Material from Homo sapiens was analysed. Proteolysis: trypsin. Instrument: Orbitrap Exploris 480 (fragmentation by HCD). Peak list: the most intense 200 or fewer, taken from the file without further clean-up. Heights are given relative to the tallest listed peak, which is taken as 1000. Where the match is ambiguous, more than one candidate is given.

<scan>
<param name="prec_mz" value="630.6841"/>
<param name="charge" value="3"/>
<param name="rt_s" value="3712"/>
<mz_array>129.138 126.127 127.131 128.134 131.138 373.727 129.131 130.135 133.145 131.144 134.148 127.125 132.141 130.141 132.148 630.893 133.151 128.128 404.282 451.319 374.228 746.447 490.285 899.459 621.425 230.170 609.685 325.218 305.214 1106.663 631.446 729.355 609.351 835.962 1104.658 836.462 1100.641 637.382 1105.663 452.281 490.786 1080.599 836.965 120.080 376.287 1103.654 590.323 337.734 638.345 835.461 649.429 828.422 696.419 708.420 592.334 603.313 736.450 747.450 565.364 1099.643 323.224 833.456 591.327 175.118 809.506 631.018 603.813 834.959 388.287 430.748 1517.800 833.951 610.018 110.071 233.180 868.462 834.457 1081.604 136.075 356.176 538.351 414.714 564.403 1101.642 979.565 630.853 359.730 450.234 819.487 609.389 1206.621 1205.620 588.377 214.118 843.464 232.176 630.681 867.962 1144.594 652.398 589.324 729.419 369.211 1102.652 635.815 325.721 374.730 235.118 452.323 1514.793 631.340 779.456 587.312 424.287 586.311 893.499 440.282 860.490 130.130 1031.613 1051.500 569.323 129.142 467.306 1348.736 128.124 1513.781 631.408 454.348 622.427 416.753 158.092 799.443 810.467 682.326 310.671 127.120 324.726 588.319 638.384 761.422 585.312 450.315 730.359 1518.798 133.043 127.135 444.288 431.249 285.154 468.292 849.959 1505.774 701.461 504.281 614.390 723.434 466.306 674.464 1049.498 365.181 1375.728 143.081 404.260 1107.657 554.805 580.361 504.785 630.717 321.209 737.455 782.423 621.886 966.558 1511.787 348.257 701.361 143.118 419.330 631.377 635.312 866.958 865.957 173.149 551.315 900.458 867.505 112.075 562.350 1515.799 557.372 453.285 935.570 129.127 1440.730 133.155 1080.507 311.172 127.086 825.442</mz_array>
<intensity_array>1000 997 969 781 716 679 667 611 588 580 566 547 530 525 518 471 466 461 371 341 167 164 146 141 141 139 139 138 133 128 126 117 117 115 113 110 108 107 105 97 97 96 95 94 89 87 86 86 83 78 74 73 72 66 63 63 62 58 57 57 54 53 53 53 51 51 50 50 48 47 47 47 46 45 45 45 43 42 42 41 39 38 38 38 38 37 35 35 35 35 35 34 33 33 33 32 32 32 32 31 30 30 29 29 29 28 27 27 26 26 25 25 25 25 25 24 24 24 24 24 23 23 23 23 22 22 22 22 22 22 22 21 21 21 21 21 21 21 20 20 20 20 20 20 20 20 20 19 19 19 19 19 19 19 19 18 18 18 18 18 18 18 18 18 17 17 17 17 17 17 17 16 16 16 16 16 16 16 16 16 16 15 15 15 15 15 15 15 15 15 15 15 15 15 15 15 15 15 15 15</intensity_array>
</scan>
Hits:
  [+304.2071]-RIGN[+0.9840]NFM[+15.9949]DGLK[+304.2071] (firm)
Mods: a TMTpro tag on the N-terminus, deamidation on N4, oxidation on M7 and a TMTpro tag on K11; Theoretical neutral mass: 1889.0326 Da; Precursor mass error: -1.1 ppm; Explained intensity: 67%; Backbone bonds with an ion: 7 of 10; Source protein: Calponin-1 (CNN1, P51911); Location: 45-55; Residues whose order the peaks leave open: R1-N4
Fragment ions:
  129.138 reporter
  126.127 reporter
  127.131 reporter
  128.134 reporter
  131.138 reporter
  373.727 b4++
  129.131 reporter
  130.135 reporter
  133.145 reporter
  131.144 reporter
  134.148 reporter
  127.125 reporter
  132.141 reporter
  130.141 reporter
  132.148 reporter
  133.151 reporter
  128.128 reporter
  451.319 y1
  374.228 b4++ isotope
  746.447 b4
  621.425 y3
  609.685 prec-CH4SO+++ isotope
  305.214 tag ion
  609.351 prec-CH4SO+++
  1080.599 y7-CH4SO
  120.080 immonium F
  736.450 y4
  747.450 b4 isotope
  430.748 b5++
  610.018 prec-CH4SO+++ 2nd isotope
  1081.604 y7-CH4SO isotope
  564.403 y2
  819.487 y5-CH4SO
  1206.621 b8-CH4SO isotope
  1205.620 b8-CH4SO
  843.464 b5-NH3
  630.681 prec+++
  1144.594 y7
  729.419 b4-NH3
  374.730 b4++ 2nd isotope
  452.323 y1 isotope
  860.490 b5
  130.130 reporter
  129.142 reporter
  128.124 reporter
  622.427 y3 isotope
  127.120 reporter
  127.135 reporter
  431.249 b5++ isotope
  504.281 b6++
  614.390 b3-NH3
  1375.728 b10-CH4SO
  504.785 b6++ isotope
  737.455 y4 isotope
  966.558 y6-CH4SO
  635.312 b8++
  557.372 b2-NH3
  129.127 reporter
  133.155 reporter